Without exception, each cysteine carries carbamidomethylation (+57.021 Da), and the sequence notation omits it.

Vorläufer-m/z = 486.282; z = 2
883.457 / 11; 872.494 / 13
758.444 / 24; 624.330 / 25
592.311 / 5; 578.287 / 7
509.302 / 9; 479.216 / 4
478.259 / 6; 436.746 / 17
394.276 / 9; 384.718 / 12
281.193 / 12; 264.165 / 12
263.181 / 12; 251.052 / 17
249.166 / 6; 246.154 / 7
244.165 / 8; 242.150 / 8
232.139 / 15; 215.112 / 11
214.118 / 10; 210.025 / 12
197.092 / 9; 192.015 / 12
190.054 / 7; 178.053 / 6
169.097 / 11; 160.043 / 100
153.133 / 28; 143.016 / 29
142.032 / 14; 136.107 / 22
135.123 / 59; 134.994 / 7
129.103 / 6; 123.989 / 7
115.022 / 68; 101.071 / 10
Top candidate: VNK(+6)DDIQK(+6) (99%)
Backbone bonds with an ion: 7 of 7; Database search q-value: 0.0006; Precursor neutral mass: 970.549 Da
Explained peaks: 135.123 is y1-H2O, 153.133 is y1, 624.330 is y5, 758.444 is y6, 136.107 is y1-NH3, 436.746 is y7++, 872.494 is y7, 264.165 is y2-NH3, 281.193 is y2, 263.181 is y2-H2O, 101.071 is Imm-Q, 214.118 is b2, 197.092 is b2-NH3, 394.276 is y3, 509.302 is y4, 578.287 is b5, 478.259 is int(K(+6)DDI), 479.216 is int(NK(+6)DD)

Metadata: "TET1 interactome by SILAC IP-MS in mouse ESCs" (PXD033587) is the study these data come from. In terms of species, the sample is from Mus musculus. The study asks whether TET1 has catalytic activity-independent functions at bivalent genes in mouse embryonic stem cells by mapping its protein interactome. FLAG-tagged TET1 immunoprecipitates were compared with empty-vector immunoprecipitates by SILAC, in two label-swapped biological replicates. Conditions of this sample: material: embryonic stem cells; silac mix: Tet1 FLAG IP (light) vs empty vector IP (heavy). Protein cleavage by trypsin. Tandem mass spectra were obtained on LTQ Orbitrap Velos by means of HCD fragmentation.